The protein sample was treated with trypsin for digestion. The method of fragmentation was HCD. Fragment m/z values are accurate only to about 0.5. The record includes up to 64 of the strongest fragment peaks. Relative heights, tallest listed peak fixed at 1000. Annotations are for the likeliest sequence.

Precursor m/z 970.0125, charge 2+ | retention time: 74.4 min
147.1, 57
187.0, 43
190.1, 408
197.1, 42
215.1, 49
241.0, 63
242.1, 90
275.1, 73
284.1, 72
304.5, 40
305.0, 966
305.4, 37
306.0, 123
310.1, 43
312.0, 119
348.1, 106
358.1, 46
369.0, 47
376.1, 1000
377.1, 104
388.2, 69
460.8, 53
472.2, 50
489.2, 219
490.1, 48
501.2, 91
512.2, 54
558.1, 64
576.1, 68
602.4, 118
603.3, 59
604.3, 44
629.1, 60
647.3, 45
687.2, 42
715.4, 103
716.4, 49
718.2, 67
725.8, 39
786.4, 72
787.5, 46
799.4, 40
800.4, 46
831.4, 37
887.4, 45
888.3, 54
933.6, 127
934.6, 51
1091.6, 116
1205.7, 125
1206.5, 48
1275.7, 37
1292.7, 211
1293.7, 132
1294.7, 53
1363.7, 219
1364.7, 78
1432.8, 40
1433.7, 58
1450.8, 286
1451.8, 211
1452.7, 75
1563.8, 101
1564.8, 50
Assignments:
- 147.1: y1
- 190.1: b1
- 275.1: y2
- 305.0: b2
- 348.1: a3
- 358.1: b3-H2O
- 376.1: b3
- 377.1: b3+i
- 388.2: y3
- 489.2: b4
- 490.1: b4+i
- 501.2: y4
- 558.1: b5-H2O
- 576.1: b5
- 602.4: y5
- 629.1: b6-H2O
- 647.3: b6
- 715.4: y6
- 716.4: y6+i
- 725.8: y14²⁺
- 786.4: y7
- 787.5: y7+i
- 831.4: b8-NH3
- 887.4: b9-H2O
- 888.3: b9-NH3
- 933.6: y8
- 934.6: y8+i
- 1091.6: y10
- 1205.7: y11
- 1275.7: y12-NH3
- 1292.7: y12
- 1293.7: y12+i
- 1363.7: y13
- 1364.7: y13+i
- 1432.8: y14-H2O
- 1433.7: y14-NH3
- 1450.8: y14
- 1451.8: y14+i
- 1563.8: y15
- 1564.8: y15+i
Ranking:
1. [+42.0106]-M[+15.9949]DALSASNGTFALTLLKK [0.75]
2. MDELSASNGTFALTLLKK [0.25]